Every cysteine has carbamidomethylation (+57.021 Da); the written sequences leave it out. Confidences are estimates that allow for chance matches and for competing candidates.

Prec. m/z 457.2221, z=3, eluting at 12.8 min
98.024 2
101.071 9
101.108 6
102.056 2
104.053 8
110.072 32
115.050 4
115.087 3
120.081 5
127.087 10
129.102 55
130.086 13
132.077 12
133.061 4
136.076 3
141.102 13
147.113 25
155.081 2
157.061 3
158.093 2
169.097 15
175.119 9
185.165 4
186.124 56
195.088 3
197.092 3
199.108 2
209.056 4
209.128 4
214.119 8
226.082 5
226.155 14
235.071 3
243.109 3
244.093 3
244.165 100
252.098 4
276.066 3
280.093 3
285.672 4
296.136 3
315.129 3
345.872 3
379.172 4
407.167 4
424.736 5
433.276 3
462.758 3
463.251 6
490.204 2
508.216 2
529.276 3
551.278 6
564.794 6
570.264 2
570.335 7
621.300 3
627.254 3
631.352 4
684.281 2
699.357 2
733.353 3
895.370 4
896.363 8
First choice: NVQTGHTLCDPK
Probability: 0.90
Mods: only the fixed ones
Molecular formula: C56H92N18O20S
Precursor mass error: -0.8 ppm
Intensity explained: 61%
Residues the ladder does not order: N1-V2, Q3-H6, T7-D10
Fragment assignments: 101.071 imm. Q, 101.108 imm. K, 110.072 imm. H, 129.102 y1-H2O, 130.086 y1-NH3, 147.113 y1, 186.124 a2, 195.088 int. GH, 197.092 b2-NH3, 214.119 b2, 226.155 y2-H2O, 244.165 y2, 276.066 int. CD, 296.136 int. TGH, 570.264 y10-NH3++, 733.353 y6

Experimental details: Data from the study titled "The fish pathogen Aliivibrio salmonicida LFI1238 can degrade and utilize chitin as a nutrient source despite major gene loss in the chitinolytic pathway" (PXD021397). The specimen is from Aliivibrio salmonicida LFI1238. Conditions of this sample: strain: LFI1238; medium: minimal medium with 1% beta-chitin as sole carbon source; time: mid-exponential phase. Protease used: trypsin. These are HCD spectra acquired on Q Exactive.